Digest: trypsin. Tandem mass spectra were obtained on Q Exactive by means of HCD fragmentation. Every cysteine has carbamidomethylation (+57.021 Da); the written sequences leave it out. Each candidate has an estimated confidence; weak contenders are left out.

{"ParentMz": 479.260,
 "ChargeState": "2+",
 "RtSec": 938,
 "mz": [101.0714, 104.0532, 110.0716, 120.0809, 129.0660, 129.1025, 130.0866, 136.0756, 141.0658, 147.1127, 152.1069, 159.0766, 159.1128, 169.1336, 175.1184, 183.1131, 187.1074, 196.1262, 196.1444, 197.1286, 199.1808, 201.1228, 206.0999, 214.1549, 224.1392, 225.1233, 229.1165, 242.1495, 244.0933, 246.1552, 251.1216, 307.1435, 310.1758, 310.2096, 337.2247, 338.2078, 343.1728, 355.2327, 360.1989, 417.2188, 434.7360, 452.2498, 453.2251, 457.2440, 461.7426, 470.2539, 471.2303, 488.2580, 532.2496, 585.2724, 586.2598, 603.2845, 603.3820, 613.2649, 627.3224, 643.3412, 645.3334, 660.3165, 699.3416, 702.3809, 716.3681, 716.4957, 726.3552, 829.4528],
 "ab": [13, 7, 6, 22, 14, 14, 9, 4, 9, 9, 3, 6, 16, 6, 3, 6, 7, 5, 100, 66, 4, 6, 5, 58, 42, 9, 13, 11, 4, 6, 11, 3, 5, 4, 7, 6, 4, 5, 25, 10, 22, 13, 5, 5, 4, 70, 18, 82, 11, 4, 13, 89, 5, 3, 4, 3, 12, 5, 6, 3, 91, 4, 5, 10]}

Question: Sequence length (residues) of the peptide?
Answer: Residue count: 8.

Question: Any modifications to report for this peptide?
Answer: The answer is no.

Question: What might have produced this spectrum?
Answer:
- QLLDQNRA [firm]

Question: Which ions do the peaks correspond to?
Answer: a1 (101.0714); int. LD-CO (201.1228); a2 (214.1549); b2-H2O (224.1392); b2-NH3 (225.1233); int. LD (229.1165); b2 (242.1495); int. DQ (244.0933); y2 (246.1552); b3-H2O (337.2247); b3-NH3 (338.2078); y3-NH3 (343.1728); b3 (355.2327); y3 (360.1989); b7^2 (434.7360); b4-H2O (452.2498); y4-NH3 (471.2303); y4 (488.2580); y5-H2O (585.2724); y5-NH3 (586.2598); y5 (603.2845); y6-NH3 (699.3416); y6 (716.3681); y7 (829.4528)

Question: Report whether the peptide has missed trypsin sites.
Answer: Count: 1. Location: after R7.

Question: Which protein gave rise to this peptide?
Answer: Fibrinogen alpha chain isoform X1 (fga, A0A1S3SBW9), residues 87 to 94; it is shared, with other genes numbering 1.